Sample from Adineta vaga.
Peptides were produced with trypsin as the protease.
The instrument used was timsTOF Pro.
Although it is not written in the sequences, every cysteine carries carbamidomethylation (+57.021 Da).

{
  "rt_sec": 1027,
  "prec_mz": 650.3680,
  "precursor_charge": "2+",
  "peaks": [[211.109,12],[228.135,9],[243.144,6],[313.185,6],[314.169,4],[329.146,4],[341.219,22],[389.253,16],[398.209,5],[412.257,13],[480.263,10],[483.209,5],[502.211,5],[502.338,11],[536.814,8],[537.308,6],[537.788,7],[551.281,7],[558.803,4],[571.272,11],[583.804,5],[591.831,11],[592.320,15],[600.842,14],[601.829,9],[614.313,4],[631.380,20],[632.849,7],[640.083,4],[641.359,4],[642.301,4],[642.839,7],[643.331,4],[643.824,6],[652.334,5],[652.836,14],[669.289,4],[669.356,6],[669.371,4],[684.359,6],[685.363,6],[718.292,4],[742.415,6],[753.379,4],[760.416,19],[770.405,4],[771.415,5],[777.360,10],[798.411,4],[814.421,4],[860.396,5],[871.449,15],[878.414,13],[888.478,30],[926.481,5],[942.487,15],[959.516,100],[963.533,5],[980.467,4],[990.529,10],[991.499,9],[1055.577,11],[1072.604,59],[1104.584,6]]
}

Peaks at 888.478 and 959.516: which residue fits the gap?
They sit 71.038 apart, and that matches alanine (A) (residue mass 71.037).

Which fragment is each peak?
b2-NH3 = 211.109, b2 = 228.135, int(NK) = 243.144, int(QIA) = 313.185, int(AQE) = 329.146, b3 = 341.219, y3 = 389.253, b4 = 412.257, y8 2+ = 480.263, y4 = 502.338, y10-H2O 2+ = 591.831, y10-NH3 2+ = 592.320, y10 2+ = 600.842, y5 = 631.380, precursor-H2O 2+ = 641.359, b6-NH3 = 652.334, b6 = 669.356, y6-H2O = 742.415, y6 = 760.416, a7 = 770.405, b7 = 798.411, y7-NH3 = 871.449, y7 = 888.478, y8-NH3 = 942.487, y8 = 959.516, y9-NH3 = 1055.577, y9 = 1072.604

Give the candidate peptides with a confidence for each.
VQIAQEELNKK
Certainty: very high, 99%

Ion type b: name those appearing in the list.
b2, b3, b4, b6 and b7.

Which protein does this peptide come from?
A-kinase anchor protein 17A (IZO911_LOCUS8300, A0A813UPT3, Adineta steineri), residues 411 to 421; it is shared, with other genes numbering 5.

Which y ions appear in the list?
y3, y4, y5, y6, y7, y8, y9 and y10.

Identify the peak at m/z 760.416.
The signal at m/z 760.416 is annotated y6: the last 6 residues (EELNKK), charge 1+.